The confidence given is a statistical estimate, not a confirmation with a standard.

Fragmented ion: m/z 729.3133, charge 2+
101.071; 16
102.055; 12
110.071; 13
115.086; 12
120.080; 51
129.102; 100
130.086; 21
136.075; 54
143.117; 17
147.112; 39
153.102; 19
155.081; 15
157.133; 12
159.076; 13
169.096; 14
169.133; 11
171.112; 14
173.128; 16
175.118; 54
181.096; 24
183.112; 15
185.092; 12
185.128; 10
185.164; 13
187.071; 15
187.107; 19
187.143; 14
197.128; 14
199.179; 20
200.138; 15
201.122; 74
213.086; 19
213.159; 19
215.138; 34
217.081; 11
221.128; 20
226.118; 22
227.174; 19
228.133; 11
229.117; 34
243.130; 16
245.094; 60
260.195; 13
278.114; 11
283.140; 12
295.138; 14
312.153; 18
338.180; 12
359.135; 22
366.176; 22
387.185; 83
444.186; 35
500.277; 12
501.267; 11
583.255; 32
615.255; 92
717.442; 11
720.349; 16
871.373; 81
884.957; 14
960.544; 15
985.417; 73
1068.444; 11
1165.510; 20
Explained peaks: 615.255 is y9^2 | 871.373 is y6 | 201.122 is a2 | 985.417 is y7 | 136.075 is immonium Y | 175.118 is y1 | 229.117 is b2 | 583.255 is y9-CH4SO^2 | 359.135 is internal-PM(ox)N | 1165.510 is y9-CH4SO | 338.180 is y2
Suggested sequence: DIPM(ox)NPM(diox)C(cam)IYR
Confidence in the match: fairly confident
Modifications: oxidation on M4, dioxidation on M7 and carbamidomethylation on C8; Backbone bonds with an ion: 5 of 10; Protein's organism: Homo sapiens

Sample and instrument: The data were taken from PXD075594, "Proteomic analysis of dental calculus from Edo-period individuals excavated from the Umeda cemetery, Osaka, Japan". Species of origin: Homo sapiens. Experimental condition: material: dental calculus (archaeological). Peptides were produced with trypsin as the protease. Instrument = Q Exactive Plus; fragmentation = HCD.